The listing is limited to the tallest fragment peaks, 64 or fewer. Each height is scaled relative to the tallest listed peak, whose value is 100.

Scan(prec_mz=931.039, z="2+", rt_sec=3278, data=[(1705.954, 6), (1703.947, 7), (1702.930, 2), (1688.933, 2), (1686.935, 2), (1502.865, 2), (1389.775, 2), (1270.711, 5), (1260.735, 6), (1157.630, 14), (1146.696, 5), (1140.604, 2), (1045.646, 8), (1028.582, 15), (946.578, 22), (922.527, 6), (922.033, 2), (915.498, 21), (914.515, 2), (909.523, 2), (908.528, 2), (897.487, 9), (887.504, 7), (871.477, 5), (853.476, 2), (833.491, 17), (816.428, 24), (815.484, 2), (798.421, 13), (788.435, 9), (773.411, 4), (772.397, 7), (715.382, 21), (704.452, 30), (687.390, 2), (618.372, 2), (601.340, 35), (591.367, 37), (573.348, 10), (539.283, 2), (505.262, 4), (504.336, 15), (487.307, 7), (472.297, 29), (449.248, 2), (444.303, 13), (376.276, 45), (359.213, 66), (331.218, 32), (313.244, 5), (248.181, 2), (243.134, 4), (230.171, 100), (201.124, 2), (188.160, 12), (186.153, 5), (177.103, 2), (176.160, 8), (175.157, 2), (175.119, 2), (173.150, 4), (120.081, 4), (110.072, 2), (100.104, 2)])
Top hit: [TMT6plex]-ELENTVLELSQK[TMT6plex] [very high, 99%]
Theoretical neutral mass: 1860.0610 Da | Intensity explained: 86% | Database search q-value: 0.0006 | Observed mass: 1860.063 Da | Order taken from the database: none
Peak identities: 230.171 intact tag, 359.213 b1, 376.276 y1, 591.367 y3, 601.340 b3, 331.218 a1, 704.452 y4, 472.297 b2, 816.428 b5, 946.578 y6, 915.498 b6, 715.382 b4, 833.491 y5, 504.336 y2, 1028.582 b7, 1157.630 b8, 444.303 a2, 798.421 b5-H2O, 573.348 a3, 897.487 b6-H2O, 788.435 a5, 1045.646 y7, 487.307 y2-NH3, 887.504 a6, 1260.735 y9, 922.527 precursor-NH3++, 1146.696 y8, 1270.711 b9, 243.134 int(LE), 1502.865 y11, 1389.775 y10, 815.484 y5-H2O, 922.033 precursor-H2O++, 1140.604 b8-NH3, 687.390 a4, 201.124 int(TV)

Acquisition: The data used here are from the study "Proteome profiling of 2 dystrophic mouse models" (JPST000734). The biological material was derived from Mus musculus. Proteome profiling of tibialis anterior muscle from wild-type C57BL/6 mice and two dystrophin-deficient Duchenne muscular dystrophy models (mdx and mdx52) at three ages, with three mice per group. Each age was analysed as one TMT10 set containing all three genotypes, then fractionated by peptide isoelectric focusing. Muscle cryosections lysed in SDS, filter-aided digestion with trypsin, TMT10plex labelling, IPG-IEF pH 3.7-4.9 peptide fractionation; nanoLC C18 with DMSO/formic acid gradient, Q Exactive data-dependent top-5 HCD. The sample: strain: C57BL/6 background; material: tibialis anterior muscle; health: mixed: healthy and Duchenne muscular dystrophy models; time: 16 weeks of age; multiplexed genotypes: wild type, mdx, mdx52 (3 mice each); fraction: IEF fraction 31. The protease used was trypsin. Fragment spectra were generated by HCD and measured on Q Exactive.